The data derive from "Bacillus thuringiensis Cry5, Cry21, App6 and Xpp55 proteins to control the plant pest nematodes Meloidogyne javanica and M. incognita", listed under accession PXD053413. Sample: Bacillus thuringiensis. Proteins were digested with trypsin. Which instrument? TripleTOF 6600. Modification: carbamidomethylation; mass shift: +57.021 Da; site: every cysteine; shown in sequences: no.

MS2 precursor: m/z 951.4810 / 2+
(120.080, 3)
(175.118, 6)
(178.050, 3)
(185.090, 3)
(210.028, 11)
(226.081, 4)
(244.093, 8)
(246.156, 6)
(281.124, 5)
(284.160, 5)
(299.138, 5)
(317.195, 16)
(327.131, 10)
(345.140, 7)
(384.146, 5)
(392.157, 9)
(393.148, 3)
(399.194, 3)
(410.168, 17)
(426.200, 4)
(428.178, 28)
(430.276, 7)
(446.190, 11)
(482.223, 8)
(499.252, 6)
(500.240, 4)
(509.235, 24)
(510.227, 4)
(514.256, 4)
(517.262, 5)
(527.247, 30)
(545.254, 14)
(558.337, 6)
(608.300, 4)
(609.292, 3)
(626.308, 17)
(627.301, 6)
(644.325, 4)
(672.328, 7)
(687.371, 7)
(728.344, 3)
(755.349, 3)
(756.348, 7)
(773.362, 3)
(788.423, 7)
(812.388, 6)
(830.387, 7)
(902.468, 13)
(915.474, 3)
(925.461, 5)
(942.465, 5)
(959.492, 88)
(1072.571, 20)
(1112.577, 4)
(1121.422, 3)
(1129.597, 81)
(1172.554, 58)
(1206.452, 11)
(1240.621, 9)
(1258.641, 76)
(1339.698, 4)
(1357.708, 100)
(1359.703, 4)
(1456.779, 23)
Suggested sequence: ENTTVVEGIGNTEQIAAR (prob. 0.99)
Elemental formula: C78H132N24O31; Error: -0.8 ppm; Intensity explained: 74%; Bonds covered: 16 of 17; Source protein: Chaperonin GroEL (groEL, A0AB35PM82); Protein positions: 326-343; Observed mass: 1900.947 Da
Annotation: 175.118 (y1+) | 246.156 (y2+) | 317.195 (y3+) | 430.276 (y4+) | 558.337 (y5+) | 687.371 (y6+) | 788.423 (y7+) | 902.468 (y8+) | 959.492 (y9+) | 1072.571 (y10+) | 1129.597 (y11+) | 1258.641 (y12+) | 1357.708 (y13+) | 1456.779 (y14+) | 244.093 (b2+) | 345.140 (b3+) | 446.190 (b4+) | 545.254 (b5+) | 644.325 (b6+) | 773.362 (b7+) | 830.387 (b8+) | 1112.577 (y11-NH3+) | 1240.621 (y12-H2O+) | 1339.698 (y13-H2O+) | 226.081 (b2-H2O+) | 327.131 (b3-H2O+) | 428.178 (b4-H2O+) | 527.247 (b5-H2O+) | 626.308 (b6-H2O+) | 627.301 (b6-NH3+) | 755.349 (b7-H2O+) | 756.348 (b7-NH3+) | 812.388 (b8-H2O+) | 925.461 (b9-H2O+) | 517.262 (a5+) | 942.465 (p-H2O++)